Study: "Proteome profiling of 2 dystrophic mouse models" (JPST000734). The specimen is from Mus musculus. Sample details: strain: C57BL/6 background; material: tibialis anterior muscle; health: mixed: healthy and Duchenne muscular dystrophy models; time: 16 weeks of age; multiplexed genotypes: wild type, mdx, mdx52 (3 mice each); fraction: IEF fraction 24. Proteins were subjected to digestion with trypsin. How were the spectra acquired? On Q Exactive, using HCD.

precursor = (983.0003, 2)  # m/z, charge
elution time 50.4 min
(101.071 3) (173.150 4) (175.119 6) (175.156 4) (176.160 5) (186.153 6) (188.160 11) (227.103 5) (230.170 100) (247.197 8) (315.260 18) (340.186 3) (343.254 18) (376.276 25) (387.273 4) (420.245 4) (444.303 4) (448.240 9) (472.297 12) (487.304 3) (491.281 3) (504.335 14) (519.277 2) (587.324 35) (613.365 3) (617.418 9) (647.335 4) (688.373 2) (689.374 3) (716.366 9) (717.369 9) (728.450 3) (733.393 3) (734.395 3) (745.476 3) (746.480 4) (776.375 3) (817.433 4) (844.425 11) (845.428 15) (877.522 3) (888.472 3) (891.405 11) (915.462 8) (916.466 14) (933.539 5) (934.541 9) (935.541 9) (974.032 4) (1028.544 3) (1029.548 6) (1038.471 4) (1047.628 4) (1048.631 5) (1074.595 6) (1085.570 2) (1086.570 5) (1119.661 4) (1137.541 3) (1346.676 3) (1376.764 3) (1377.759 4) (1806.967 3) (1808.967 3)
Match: (+229.16)-W(+31.99)AQEDFVQSPELVR, probability 40%
Observed mass: 1963.986 Da
Peak identities:
230.170 tag ion
891.405 b5
448.240 b1
1074.595 y9
175.119 y1
420.245 a1
387.273 y3
647.335 b3
1038.471 b6
776.375 b4
613.365 y5
101.071 immonium Q
491.281 a2
1137.541 b7
519.277 b2